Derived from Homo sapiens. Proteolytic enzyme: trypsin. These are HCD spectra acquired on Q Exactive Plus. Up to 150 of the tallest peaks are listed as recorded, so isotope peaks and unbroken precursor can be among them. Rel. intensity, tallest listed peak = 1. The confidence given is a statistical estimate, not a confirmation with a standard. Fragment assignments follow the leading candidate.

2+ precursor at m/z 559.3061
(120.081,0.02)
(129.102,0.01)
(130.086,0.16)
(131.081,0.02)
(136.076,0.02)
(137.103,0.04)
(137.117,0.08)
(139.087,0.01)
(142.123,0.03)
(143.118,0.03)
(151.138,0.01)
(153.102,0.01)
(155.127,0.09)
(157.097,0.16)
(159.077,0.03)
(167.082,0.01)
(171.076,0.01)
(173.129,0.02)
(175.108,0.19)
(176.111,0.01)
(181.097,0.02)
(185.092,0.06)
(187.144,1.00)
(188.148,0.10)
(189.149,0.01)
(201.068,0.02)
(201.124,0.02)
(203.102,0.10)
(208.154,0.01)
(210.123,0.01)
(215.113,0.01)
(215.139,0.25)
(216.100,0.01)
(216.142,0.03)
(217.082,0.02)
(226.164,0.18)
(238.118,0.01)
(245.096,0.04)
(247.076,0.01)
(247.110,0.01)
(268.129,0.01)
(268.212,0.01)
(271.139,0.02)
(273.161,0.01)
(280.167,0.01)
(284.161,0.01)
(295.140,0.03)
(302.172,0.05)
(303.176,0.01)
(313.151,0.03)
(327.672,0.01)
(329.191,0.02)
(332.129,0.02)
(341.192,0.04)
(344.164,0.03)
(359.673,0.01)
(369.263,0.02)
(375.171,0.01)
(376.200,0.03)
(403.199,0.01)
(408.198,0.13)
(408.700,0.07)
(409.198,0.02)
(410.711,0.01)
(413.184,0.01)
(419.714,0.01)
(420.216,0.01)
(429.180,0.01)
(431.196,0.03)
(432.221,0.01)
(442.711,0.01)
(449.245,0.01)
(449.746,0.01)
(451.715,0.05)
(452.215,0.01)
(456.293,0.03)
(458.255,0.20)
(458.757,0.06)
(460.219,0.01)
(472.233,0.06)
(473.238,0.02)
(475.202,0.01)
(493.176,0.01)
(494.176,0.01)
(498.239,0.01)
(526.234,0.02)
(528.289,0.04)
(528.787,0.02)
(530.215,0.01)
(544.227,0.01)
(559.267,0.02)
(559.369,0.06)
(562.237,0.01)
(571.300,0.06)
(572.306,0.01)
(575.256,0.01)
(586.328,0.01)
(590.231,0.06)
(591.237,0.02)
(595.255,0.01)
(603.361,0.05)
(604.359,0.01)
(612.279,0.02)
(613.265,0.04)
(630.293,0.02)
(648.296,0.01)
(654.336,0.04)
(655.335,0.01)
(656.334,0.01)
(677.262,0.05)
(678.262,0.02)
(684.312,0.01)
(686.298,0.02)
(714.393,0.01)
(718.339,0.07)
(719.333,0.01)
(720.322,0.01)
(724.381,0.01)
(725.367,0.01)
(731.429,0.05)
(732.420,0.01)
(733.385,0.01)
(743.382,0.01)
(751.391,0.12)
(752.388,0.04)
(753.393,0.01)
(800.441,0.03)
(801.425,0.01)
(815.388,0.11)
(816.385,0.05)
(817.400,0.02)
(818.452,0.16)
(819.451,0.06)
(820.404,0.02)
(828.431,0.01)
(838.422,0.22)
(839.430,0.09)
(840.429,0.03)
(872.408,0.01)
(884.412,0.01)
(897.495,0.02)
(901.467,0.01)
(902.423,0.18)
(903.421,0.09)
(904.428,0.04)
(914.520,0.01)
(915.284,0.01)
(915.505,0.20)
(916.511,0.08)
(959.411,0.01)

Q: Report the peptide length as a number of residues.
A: 10 residues long.

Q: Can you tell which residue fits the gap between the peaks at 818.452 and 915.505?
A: Taking the difference yields 97.053, in agreement with proline (P), residue mass 97.053.

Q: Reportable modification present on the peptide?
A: Yes (a heavy SILAC label on K10).

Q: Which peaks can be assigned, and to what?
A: 155.127 is y1 +K(+8), 268.212 is y2 +L, 369.263 is y3 +T, 456.293 is y4 +S, 603.361 is y5 +F, 818.452 is y7 +SQ, 915.505 is y8 +P, 458.255 is y8++, 203.102 is b2 +TT, 137.117 is y1-H2O, 586.328 is y5-NH3, 714.393 is y6-NH3, 800.441 is y7-H2O, 801.425 is y7-NH3, 897.495 is y8-H2O, 185.092 is b2-H2O, 175.108 is a2, 284.161 is int. STL-H2O, 295.140 is int. PSQ-H2O, 302.172 is int. STL, 313.151 is int. PSQ, 460.219 is int. PSQF, 648.296 is int. PSQFST, 120.081 is imm. F, 176.111 is a2 M+1, 303.176 is int. STL M+1, 458.757 is y8++ M+1, 604.359 is y5 M+1, 819.451 is y7 M+1, 916.511 is y8 M+1

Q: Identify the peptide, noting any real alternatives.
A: TTPSQFSTLK(+8)
P(correct): 99%